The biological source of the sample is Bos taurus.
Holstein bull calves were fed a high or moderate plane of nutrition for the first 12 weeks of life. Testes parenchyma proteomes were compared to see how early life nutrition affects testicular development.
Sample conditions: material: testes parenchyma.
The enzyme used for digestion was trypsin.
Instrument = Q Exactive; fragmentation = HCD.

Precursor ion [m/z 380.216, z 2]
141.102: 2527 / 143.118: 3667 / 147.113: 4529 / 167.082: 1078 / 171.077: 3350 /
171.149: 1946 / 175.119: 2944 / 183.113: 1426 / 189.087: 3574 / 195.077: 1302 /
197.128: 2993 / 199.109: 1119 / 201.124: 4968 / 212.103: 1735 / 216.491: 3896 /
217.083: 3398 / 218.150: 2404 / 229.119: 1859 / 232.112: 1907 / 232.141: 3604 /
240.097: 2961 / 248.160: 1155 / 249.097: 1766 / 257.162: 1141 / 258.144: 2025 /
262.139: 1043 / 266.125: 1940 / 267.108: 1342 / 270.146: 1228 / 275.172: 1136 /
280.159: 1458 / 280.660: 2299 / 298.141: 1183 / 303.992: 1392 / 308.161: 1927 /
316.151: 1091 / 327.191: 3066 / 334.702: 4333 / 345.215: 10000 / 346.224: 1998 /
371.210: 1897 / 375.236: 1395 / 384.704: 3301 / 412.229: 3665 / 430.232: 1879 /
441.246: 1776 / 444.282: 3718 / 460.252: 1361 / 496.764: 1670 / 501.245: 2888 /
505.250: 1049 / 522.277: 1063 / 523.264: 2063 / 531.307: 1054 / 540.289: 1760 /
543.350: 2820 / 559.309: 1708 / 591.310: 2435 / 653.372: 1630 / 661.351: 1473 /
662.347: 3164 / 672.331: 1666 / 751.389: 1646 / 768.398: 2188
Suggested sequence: LSDVPTK
Confidence: 95%
PTMs: none | Elemental formula: C33H58N8O12 | Calculated mass: 758.4174 Da | Share of listed intensity explained: 22% | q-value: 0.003 | Protein's organism: Bos taurus | Observed mass: 758.417 Da | Residues whose order the peaks leave open: L1-S2
Explained peaks:
345.215 y3
201.124 b2
147.113 y1
444.282 y4
371.210 prec-H2O²⁺
559.309 y5
280.159 y5²⁺
183.113 b2-H2O
298.141 b3-H2O
248.160 y2
316.151 b3